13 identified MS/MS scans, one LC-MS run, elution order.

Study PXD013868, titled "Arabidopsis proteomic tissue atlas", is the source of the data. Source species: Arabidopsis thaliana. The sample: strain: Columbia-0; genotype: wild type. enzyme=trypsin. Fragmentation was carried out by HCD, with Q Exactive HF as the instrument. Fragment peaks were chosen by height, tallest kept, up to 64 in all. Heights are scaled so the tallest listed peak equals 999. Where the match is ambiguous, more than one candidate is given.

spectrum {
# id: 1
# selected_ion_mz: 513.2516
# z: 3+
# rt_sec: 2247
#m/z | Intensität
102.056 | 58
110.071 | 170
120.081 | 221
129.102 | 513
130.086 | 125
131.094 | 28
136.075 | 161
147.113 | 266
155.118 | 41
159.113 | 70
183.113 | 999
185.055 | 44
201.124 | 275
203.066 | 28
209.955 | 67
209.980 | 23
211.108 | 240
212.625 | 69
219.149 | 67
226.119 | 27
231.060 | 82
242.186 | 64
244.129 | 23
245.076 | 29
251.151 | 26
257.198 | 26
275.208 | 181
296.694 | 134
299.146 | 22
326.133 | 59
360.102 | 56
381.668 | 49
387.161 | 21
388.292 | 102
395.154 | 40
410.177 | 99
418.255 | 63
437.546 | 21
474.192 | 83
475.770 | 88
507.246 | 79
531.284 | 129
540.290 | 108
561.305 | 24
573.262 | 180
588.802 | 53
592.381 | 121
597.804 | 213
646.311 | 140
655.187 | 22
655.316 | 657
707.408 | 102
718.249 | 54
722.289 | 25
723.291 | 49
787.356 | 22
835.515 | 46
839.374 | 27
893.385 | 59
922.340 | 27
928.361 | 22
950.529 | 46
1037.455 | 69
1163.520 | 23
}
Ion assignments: {"147.113": "y1", "275.208": "y2", "388.292": "y3", "592.381": "y5", "296.694": "y5^2", "707.408": "y6", "418.255": "y7^2", "950.529": "y8", "475.770": "y8^2", "540.290": "y9^2", "597.804": "y10^2", "655.316": "y11^2", "129.102": "y1-H2O", "130.086": "y1-NH3", "257.198": "y2-H2O", "531.284": "y9-H2O^2", "588.802": "y10-H2O^2", "646.311": "y11-H2O^2", "211.108": "b2-H2O", "326.133": "b3-H2O", "928.361": "b8-H2O", "102.056": "a1", "201.124": "a2", "507.246": "precursor-H2O^3", "203.066": "int(DD-CO)", "231.060": "int(DD)", "242.186": "int(LK)", "244.129": "int(DK)", "245.076": "int(DE)", "360.102": "int(DDE)", "120.081": "imm(F)"}
Leading candidate: EVDDEDKDGFLKK, high

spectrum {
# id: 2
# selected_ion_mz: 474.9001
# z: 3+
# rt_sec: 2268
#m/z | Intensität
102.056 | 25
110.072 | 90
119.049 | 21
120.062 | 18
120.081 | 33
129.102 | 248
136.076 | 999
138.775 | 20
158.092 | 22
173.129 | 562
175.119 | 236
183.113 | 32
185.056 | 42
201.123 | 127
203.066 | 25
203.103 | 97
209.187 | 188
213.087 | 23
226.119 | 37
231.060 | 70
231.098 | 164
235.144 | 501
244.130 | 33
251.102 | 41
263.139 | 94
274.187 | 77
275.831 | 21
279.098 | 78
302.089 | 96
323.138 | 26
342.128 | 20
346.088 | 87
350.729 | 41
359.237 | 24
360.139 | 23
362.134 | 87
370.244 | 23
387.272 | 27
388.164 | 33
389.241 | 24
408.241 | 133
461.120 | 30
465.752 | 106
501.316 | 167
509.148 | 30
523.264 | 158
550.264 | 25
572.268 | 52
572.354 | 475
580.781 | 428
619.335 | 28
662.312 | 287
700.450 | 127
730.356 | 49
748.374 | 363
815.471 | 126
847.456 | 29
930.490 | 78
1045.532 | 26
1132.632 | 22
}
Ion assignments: {"175.119": "y1", "274.187": "y2", "387.272": "y3", "501.316": "y4", "572.354": "y5", "700.450": "y6", "350.729": "y6^2", "815.471": "y7", "408.241": "y7^2", "930.490": "y8", "465.752": "y8^2", "1045.532": "y9", "523.264": "y9^2", "580.781": "y10^2", "662.312": "y11^2", "263.139": "b2", "158.092": "y1-NH3", "370.244": "y3-NH3", "572.268": "y10-NH3^2", "235.144": "a2", "203.066": "int(DD-CO)", "231.060": "int(DD)", "244.130": "int(DK)", "251.102": "int(YD-CO)", "279.098": "int(YD)", "346.088": "int(DDD)", "509.148": "int(YDDD)", "136.076": "imm(Y)"}
Leading candidate: VYDDDDKANLVR, high

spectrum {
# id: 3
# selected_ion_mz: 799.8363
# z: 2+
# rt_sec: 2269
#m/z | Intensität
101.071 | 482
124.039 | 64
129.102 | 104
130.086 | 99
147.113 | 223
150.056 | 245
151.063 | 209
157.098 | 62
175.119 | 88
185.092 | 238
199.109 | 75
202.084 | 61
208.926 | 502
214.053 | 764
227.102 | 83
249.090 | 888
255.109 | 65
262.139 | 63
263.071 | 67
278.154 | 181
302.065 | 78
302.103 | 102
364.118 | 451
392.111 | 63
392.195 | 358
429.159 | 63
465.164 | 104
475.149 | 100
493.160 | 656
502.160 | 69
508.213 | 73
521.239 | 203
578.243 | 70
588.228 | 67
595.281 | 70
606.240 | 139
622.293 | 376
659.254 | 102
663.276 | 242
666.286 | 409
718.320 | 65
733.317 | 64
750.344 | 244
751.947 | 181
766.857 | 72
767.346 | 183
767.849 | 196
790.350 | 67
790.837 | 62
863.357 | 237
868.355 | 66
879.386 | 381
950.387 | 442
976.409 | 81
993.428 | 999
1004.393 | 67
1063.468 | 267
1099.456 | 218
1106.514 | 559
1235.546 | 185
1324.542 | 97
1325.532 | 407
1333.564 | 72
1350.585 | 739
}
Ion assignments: {"147.113": "y1", "278.154": "y2", "392.195": "y3", "521.239": "y4", "622.293": "y5", "750.344": "y6", "879.386": "y7", "993.428": "y8", "1106.514": "y9", "1235.546": "y10", "1350.585": "y11", "249.090": "b2", "364.118": "b3", "493.160": "b4", "606.240": "b5", "129.102": "y1-H2O", "130.086": "y1-NH3", "733.317": "y6-NH3", "976.409": "y8-NH3", "1333.564": "y11-NH3", "185.092": "b2-CH4SO", "429.159": "b4-CH4SO", "475.149": "b4-H2O", "588.228": "b5-H2O", "465.164": "a4", "790.837": "precursor-H2O^2", "263.071": "int(M(ox)D)", "392.111": "int(M(ox)DE)", "101.071": "imm(Q)"}
Leading candidate: TM(ox)DEINEQTENMK, high

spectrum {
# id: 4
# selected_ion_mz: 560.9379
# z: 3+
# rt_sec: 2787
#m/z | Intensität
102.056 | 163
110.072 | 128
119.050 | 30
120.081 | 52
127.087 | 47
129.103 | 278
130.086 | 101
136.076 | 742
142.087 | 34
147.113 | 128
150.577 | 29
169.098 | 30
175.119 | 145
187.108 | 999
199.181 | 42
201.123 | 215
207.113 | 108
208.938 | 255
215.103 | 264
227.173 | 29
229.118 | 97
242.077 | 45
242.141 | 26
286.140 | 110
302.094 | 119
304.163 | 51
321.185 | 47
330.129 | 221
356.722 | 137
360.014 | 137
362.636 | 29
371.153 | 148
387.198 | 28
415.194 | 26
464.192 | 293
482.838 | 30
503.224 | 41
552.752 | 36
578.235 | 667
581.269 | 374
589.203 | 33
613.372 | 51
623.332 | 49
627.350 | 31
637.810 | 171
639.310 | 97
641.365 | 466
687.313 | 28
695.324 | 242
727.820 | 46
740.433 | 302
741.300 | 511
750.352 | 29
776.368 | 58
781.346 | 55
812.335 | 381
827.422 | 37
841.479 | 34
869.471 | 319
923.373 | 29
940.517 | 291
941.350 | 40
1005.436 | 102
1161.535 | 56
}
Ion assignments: {"175.119": "y1", "304.163": "y2", "464.192": "y3", "578.235": "y4", "741.300": "y5", "371.153": "y5^2", "812.335": "y6", "727.820": "y11^2", "227.173": "b2", "641.365": "b5", "321.185": "b5^2", "740.433": "b6", "869.471": "b7", "940.517": "b8", "362.636": "y5-NH3^2", "923.373": "y7-H2O", "199.181": "a2", "613.372": "a5", "841.479": "a7", "201.123": "int(EV-CO)", "229.118": "int(EV)", "415.194": "int(REE)", "102.056": "imm(E)", "136.076": "imm(Y)"}
Leading candidate: IIREEVEAYNC(cam)ER, high

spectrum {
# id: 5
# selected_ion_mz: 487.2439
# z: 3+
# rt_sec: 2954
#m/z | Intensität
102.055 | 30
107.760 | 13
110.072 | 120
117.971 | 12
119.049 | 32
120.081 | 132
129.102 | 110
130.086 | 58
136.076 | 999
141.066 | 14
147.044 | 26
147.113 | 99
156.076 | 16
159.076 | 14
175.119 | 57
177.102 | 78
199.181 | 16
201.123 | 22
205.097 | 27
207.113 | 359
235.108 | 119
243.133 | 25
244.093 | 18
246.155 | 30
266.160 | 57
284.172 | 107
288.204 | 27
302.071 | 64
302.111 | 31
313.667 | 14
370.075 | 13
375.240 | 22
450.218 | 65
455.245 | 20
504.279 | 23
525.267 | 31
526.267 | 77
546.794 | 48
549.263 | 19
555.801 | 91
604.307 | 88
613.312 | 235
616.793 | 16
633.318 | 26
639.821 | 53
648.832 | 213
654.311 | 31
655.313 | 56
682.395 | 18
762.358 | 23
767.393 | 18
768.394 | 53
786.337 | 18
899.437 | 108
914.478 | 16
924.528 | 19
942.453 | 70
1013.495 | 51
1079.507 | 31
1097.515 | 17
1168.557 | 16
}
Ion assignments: {"147.113": "y1", "284.172": "y2", "207.113": "y3^2", "682.395": "y5", "924.528": "y7", "555.801": "y9^2", "613.312": "y10^2", "648.832": "y11^2", "235.108": "b2", "129.102": "y1-H2O", "130.086": "y1-NH3", "266.160": "y2-H2O", "546.794": "y9-H2O^2", "604.307": "y10-H2O^2", "639.821": "y11-H2O^2", "243.133": "int(EL)", "244.093": "int(ADG)", "102.055": "imm(E)", "110.072": "imm(H)", "136.076": "imm(Y)"}
Leading candidate: YADGELERLEHK, high

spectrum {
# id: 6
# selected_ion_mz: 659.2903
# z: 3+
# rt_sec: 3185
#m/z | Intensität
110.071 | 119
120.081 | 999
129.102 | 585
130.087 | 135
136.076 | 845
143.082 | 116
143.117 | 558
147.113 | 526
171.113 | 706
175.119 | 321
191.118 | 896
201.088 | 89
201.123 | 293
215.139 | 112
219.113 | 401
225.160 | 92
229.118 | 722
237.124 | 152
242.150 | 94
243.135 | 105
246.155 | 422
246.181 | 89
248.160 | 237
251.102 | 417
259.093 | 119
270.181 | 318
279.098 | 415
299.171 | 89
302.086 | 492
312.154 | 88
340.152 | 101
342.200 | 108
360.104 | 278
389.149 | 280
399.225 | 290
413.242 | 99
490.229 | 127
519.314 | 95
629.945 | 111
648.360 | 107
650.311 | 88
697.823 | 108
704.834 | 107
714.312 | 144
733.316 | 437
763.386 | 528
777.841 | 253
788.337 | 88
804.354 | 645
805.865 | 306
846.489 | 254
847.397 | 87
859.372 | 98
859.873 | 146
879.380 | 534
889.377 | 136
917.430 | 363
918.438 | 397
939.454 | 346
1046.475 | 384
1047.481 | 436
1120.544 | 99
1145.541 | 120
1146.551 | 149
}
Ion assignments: {"147.113": "y1", "246.181": "y2", "519.314": "y5", "648.360": "y6", "763.386": "y7", "1120.544": "y10", "704.834": "y12^2", "805.865": "y14^2", "879.380": "y15^2", "219.113": "b2", "129.102": "y1-H2O", "130.087": "y1-NH3", "191.118": "a2", "120.081": "imm(F)"}
Leading candidate: AFM(ox)SDC(cam)KDELDEATTVK, high
Likely interfering peptide: AVVELANEEDAR, 2+, precursor 658.33. Ions: b2 171.113, y1 175.119, y2 246.155, b3 270.181, b4 399.225, y4 490.229, y6 733.316, y7 804.354, y8 917.430, y9 1046.475, y10 1145.541

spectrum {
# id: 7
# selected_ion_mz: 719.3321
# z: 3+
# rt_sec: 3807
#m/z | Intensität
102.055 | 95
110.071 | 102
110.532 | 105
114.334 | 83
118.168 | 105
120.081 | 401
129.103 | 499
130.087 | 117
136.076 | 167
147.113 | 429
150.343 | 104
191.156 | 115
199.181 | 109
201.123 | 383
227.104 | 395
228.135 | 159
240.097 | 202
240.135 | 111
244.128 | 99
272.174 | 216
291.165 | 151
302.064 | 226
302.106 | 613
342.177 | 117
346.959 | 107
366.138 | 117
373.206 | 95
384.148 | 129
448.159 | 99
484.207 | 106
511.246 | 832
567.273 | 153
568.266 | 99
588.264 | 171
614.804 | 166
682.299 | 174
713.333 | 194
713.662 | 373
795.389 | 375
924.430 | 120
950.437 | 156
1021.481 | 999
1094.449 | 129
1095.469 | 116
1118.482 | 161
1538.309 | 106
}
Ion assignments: {"147.113": "y1", "291.165": "y3", "567.273": "y5", "682.299": "y6", "795.389": "y7", "924.430": "y8", "1021.481": "y9", "511.246": "y9^2", "950.437": "y18^2", "129.103": "y1-H2O", "130.087": "y1-NH3", "240.097": "b2-NH3", "384.148": "b4-NH3", "1118.482": "b11-NH3", "713.333": "precursor-H2O^3", "713.662": "precursor-NH3^3", "227.104": "int(EP)", "244.128": "int(DK)", "102.055": "imm(E)", "120.081": "imm(F)"}
Leading candidate: QQSGFSDKAGEPELDFESGK, fairly high

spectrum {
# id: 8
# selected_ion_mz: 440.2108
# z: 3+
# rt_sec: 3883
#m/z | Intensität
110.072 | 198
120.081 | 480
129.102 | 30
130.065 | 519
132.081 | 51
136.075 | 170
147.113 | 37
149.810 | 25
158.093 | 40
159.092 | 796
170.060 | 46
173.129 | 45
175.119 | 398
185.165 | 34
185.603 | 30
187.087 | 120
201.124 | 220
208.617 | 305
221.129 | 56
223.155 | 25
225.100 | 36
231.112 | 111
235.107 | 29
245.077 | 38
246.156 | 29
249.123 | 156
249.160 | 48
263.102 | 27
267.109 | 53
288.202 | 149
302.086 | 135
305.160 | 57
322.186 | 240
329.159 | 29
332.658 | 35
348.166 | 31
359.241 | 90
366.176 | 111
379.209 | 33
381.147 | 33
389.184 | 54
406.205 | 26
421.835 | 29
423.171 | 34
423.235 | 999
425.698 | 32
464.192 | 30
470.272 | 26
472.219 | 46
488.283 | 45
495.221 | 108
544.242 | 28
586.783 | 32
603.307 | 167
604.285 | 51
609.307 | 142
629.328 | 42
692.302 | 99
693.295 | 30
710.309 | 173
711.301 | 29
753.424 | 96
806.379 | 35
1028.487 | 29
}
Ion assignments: {"175.119": "y1", "322.186": "y2", "423.235": "y3", "609.307": "y4", "305.160": "y4^2", "366.176": "b3", "495.221": "b4", "710.309": "b6", "158.093": "y1-NH3", "406.205": "y3-NH3", "348.166": "b3-H2O", "692.302": "b6-H2O", "201.124": "a2", "221.129": "int(TF-CO)", "231.112": "int(TF-H2O)", "249.123": "int(TF)", "267.109": "int(HE)", "389.184": "int(TWT)", "110.072": "imm(H)", "120.081": "imm(F)", "159.092": "imm(W)"}
Leading candidate: DLHENTWTFR, high

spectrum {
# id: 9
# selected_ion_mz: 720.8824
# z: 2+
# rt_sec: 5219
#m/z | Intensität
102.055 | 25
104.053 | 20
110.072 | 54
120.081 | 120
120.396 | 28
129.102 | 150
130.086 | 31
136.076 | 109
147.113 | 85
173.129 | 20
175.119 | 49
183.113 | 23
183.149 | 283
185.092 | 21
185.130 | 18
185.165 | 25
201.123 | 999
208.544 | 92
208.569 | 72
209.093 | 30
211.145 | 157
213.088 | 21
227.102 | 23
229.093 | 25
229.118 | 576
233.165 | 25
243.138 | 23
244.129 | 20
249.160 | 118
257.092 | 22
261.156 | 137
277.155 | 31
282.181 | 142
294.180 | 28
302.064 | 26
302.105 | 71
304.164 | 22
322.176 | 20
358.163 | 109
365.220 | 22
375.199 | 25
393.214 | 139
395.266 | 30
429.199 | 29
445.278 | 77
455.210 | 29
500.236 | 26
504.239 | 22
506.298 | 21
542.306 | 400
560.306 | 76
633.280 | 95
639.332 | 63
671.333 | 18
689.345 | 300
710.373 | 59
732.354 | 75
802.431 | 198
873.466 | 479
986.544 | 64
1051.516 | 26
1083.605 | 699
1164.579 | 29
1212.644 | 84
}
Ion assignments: {"147.113": "y1", "261.156": "y2", "445.278": "y4", "560.306": "y5", "689.345": "y6", "802.431": "y7", "873.466": "y8", "986.544": "y9", "1083.605": "y10", "542.306": "y10^2", "1212.644": "y11", "229.118": "b2", "358.163": "b3", "455.210": "b4", "639.332": "b6", "129.102": "y1-H2O", "130.086": "y1-NH3", "244.129": "y2-NH3", "671.333": "y6-H2O", "201.123": "a2", "183.149": "int(PI-CO)", "185.130": "int(IA)", "209.093": "int(EP-H2O)", "211.145": "int(PI)", "227.102": "int(EP)", "282.181": "int(PIA)", "395.266": "int(PIAI)", "429.199": "int(AIED)", "102.055": "imm(E)"}
Leading candidate: DIEPIAIEDAINK, high

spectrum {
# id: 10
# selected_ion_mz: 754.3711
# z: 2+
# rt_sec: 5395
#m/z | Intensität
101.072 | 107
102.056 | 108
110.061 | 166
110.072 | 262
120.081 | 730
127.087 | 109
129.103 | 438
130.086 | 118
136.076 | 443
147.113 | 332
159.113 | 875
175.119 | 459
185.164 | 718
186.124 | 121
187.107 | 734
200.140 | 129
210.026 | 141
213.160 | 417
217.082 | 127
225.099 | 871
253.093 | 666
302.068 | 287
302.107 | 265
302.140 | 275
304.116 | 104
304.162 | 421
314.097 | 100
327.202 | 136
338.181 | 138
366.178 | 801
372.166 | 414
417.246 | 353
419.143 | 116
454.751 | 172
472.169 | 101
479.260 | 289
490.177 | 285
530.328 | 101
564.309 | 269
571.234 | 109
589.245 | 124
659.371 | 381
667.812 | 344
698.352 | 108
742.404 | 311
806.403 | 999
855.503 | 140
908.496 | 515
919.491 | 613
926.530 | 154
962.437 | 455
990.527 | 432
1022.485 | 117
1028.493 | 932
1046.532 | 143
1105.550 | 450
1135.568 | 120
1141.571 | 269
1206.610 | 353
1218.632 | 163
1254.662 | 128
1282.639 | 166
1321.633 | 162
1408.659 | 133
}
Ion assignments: {"175.119": "y1", "304.162": "y2", "417.246": "y3", "530.328": "y4", "659.371": "y5", "806.403": "y6", "919.491": "y7", "990.527": "y8", "1105.550": "y9", "1206.610": "y10", "1321.633": "y11", "1408.659": "y12", "187.107": "b2", "302.140": "b3", "589.245": "b6", "742.404": "y6-CH4SO", "926.530": "y8-CH4SO", "571.234": "b6-H2O", "159.113": "a2", "304.116": "int(SDT)", "419.143": "int(SDTD)", "102.056": "imm(E)"}
Leading candidate: VSDTDAIM(ox)ELIER, high

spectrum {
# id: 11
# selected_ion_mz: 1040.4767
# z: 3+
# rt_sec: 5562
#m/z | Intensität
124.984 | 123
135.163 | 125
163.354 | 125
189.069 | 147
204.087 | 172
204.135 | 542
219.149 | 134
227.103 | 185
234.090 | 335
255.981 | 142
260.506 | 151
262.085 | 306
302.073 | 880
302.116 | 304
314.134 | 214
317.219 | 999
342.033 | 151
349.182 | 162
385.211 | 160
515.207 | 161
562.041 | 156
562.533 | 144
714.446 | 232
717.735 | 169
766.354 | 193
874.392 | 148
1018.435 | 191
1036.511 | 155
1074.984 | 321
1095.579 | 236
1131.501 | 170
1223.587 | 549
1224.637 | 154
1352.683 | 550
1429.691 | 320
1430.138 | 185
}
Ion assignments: {"349.182": "y3", "766.354": "y15^2", "874.392": "y17^2", "1018.435": "y19^2", "1074.984": "y20^2", "1131.501": "y21^2", "1223.587": "y23^2", "1429.691": "y27^2", "262.085": "b2", "234.090": "a2", "314.134": "int(PES)"}
Leading candidate: C(cam)TPESVALLLC(cam)QSEPVLNDGKGGDDDSSR, fairly high
Likely interfering peptide: VIGDNEVEQSMYGQLVLGK, 2+, precursor 1040.03. Ions: y2 204.135, y3 317.219, b4 385.211, y7 714.446, y12 1352.683

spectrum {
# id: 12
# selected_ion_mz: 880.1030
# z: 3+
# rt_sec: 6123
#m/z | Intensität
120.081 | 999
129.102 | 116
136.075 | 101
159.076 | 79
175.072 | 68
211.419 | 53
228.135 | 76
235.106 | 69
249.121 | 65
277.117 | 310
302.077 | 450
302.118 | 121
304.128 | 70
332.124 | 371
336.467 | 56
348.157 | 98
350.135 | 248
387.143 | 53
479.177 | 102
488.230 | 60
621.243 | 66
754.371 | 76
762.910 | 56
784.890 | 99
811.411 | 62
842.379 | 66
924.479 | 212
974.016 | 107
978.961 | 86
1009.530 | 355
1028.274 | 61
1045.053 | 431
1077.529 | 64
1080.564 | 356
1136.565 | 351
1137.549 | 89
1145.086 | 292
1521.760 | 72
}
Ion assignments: {"754.371": "y6", "1136.565": "y10", "1521.760": "y14", "924.479": "y17^2", "974.016": "y18^2", "1009.530": "y19^2", "1045.053": "y20^2", "1080.564": "y21^2", "1145.086": "y22^2", "350.135": "b3", "479.177": "b4", "621.243": "b6", "332.124": "b3-H2O", "175.072": "a2", "228.135": "int(NL)", "235.106": "int(SF)", "249.121": "int(FE-CO)", "277.117": "int(FE)", "348.157": "int(FEA)", "120.081": "imm(F)", "136.075": "imm(Y)"}
Leading candidate: DSFEAAAVNLVAGEKPADVYSEISR, fairly high

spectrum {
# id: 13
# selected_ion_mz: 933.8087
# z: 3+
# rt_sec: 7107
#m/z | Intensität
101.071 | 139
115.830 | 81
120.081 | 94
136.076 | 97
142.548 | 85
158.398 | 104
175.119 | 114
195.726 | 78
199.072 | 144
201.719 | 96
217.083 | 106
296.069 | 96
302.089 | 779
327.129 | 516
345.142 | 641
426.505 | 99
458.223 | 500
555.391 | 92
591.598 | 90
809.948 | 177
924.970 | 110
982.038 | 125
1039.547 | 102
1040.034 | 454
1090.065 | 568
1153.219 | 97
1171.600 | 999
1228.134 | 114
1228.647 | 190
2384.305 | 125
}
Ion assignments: {"175.119": "y1", "809.948": "y14^2", "982.038": "y18^2", "1039.547": "y19^2", "1090.065": "y20^2", "1171.600": "y21^2", "1228.134": "y22^2", "217.083": "b2", "345.142": "b3", "458.223": "b4", "199.072": "b2-H2O", "327.129": "b3-H2O", "101.071": "imm(Q)", "120.081": "imm(F)", "136.076": "imm(Y)", "1228.647": "y22^2 13C"}
Leading candidate: DTQLYTDTTAAGISLLFAPRPFNMR, fairly high